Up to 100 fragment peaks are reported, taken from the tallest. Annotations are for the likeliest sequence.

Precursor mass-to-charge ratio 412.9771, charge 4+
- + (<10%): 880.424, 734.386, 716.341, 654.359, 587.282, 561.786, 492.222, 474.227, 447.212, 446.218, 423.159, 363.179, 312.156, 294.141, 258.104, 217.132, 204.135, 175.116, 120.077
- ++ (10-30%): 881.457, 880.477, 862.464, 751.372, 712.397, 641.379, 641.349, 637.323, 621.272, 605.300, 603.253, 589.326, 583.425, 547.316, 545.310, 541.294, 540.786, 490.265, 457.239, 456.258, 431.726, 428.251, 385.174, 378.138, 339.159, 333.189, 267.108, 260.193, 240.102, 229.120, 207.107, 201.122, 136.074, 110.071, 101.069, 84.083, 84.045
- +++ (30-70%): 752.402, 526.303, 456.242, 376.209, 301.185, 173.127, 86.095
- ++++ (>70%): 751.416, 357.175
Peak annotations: {"y2 +LK": 260.193, "y4 +HE": 526.303, "y5 +Q": 654.359, "y6 +P": 751.416, "y6(2+)": 376.209, "y9(2+) +SLE": 540.786, "b2 +VE": 229.120, "b3 +Q": 357.175, "b4 +V": 456.242, "y5-17": 637.323, "y6-17": 734.386, "y7-18(2+)": 431.726, "b8-18": 880.477, "b8-17": 881.457, "a2": 201.122, "a4": 428.251, "internal-HE": 267.108, "internal-PQH": 363.179, "internal-EPQH": 492.222, "internal-PQHEL": 605.300, "immonium E-18": 84.045, "immonium L/I": 86.095, "immonium H": 110.071}
Likeliest peptide: VEQVLSLEPQHELK [99%]
Modified residues: none | Chemical formula: C73H121N19O24 | Mass error: -2.4 ppm | Bonds covered: 8 of 13 | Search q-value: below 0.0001 | Source protein: Vesicle-associated membrane protein-associated protein B/C (VAPB, O95292) | Order not shown by the fragments: V1-E2, S6-E8, H11-E12, L13-K14

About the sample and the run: The sample analysed here came from Homo sapiens. The sample: strain: 414C2 induced pluripotent stem cell line; material: cells. Cleavage enzyme: trypsin. Recorded on TripleTOF 5600.